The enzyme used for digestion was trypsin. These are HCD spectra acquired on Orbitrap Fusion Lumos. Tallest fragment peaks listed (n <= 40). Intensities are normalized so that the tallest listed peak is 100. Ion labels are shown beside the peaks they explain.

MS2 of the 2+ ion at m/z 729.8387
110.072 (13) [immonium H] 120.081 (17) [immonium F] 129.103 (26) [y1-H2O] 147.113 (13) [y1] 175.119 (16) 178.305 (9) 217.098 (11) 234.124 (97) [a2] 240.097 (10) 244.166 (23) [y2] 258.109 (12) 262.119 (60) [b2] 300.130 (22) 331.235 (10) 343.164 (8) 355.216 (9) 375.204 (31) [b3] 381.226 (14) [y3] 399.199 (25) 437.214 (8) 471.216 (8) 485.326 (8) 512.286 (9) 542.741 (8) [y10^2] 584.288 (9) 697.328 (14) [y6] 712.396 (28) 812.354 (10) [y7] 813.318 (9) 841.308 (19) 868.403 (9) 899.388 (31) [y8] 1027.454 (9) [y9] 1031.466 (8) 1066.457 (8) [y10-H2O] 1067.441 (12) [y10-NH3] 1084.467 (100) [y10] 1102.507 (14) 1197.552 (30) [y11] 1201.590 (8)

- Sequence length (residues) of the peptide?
  A total of 13 residues.

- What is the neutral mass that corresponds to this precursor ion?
  1457.663 Da, where the mass equals 2 times (m/z − 1.00728).

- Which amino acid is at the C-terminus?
  Lysine, symbol K.

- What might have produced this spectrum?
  {"NFIGQSDNSDHPK": "99%"}

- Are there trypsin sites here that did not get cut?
  None.

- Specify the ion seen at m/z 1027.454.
  For m/z 1027.454, the assignment is y9: the last 9 residues (QSDNSDHPK), charge 1+.